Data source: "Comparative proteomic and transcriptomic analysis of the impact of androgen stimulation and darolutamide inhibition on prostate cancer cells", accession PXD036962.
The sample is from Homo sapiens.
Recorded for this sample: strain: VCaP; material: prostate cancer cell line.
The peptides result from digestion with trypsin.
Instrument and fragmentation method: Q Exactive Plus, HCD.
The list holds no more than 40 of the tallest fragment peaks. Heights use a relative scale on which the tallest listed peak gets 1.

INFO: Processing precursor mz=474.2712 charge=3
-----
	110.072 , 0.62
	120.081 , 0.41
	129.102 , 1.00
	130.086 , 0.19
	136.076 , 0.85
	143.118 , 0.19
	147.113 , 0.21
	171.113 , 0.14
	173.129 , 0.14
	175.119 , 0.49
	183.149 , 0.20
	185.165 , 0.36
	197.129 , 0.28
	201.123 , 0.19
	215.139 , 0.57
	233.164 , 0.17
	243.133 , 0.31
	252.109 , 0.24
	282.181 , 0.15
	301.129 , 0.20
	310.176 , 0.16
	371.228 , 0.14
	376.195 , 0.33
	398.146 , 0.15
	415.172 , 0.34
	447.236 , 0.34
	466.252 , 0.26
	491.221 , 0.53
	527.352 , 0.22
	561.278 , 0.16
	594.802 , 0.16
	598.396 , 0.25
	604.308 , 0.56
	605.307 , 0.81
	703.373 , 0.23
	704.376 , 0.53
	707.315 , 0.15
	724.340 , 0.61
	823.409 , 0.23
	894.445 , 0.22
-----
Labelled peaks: y1 147.113; y2 310.176; y3 447.236; y4 561.278; y5 724.340; y6 823.409; y7 894.445; b5 527.352; b6 598.396; y1-H2O 129.102; y1-NH3 130.086; y5-NH3 707.315; internal LSVA 371.228; internal YNH 415.172; imm. H 110.072; imm. Y 136.076
Interpretation: KVLSVAVYNHYK
Match confidence: 0.99
Error: +3.0 ppm | Protein: ATP-dependent clpX-like chaperone, mitochondrial (CLPX, O76031) | Protein's organism: Homo sapiens | Precursor neutral mass: 1419.792 Da | Order not fixed by the main ion series: K1-V5